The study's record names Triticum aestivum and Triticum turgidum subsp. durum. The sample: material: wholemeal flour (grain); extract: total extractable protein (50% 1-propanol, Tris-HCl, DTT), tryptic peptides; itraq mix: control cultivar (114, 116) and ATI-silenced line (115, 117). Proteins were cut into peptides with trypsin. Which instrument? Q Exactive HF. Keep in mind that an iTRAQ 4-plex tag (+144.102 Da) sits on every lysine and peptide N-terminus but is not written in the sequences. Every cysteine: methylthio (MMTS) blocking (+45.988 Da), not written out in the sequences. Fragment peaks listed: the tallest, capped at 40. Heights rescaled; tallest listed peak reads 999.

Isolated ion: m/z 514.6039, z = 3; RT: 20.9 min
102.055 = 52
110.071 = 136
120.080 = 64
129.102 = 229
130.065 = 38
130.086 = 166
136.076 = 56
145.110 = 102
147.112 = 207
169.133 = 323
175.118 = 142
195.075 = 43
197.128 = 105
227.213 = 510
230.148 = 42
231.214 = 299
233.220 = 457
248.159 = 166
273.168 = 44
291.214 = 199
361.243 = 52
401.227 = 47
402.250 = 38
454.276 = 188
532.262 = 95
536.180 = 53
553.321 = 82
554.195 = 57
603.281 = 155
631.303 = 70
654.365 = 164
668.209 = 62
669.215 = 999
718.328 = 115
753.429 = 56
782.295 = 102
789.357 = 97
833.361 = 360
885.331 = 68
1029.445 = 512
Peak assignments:
110.071: imm. H
145.110: intact tag
175.118: y1
273.168: b1
401.227: b2
532.262: b3
553.321: y5
654.365: y6
718.328: b5
753.429: y7
789.357: b6
Proposed peptides:
#1 QQMADAVTALHGR (prob. 0.90)
Elemental formula: C61[13C]3H108N21[15N]O20S; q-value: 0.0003